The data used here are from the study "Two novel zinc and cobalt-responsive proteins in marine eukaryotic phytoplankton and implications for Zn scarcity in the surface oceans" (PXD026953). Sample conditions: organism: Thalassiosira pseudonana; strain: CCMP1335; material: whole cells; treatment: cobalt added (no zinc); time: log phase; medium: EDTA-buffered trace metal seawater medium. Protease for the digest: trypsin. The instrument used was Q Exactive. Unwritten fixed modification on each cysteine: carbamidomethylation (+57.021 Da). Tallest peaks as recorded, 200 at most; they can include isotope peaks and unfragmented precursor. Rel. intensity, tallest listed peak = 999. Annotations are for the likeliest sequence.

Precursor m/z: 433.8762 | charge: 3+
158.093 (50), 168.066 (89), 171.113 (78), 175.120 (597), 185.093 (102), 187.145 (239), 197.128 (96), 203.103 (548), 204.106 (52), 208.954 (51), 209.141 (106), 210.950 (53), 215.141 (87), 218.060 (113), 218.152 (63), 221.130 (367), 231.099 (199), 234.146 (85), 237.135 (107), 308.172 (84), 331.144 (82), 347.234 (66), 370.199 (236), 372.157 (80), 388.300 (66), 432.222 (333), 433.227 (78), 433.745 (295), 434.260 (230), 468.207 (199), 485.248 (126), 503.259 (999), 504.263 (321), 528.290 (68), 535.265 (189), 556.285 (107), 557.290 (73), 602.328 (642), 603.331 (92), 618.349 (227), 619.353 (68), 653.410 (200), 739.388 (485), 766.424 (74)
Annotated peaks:
- 175.120: y1
- 432.222: y4
- 503.259: y5
- 602.328: y6
- 739.388: y7
- 370.199: y7++
- 535.265: y10++
- 231.099: b2
- 158.093: y1-NH3
- 485.248: y5-H2O
- 203.103: a2
- 171.113: internal GI
- 209.141: internal HV-CO
- 218.060: internal CG
- 237.135: internal HV
- 308.172: internal GIH
- 331.144: internal CGI
- 468.207: internal CGIH
- 204.106: a2 M+1
- 433.227: y4 M+1
- 504.263: y5 M+1
- 603.331: y6 M+1
What it could be:
1) TECGIHVAGAER | firm, 99%
Molecular formula: C52H86N18O19S
Error: +2.3 ppm
Matched intensity: 67%
Bonds covered: 6 of 11
Protein match: Phosphoadenosine-phosphosulphate reductase (THAPSDRAFT_24887, B8CCL3)
Position in protein: 312-323
Order taken from the database: T1-E2, C3-I5, G9-E11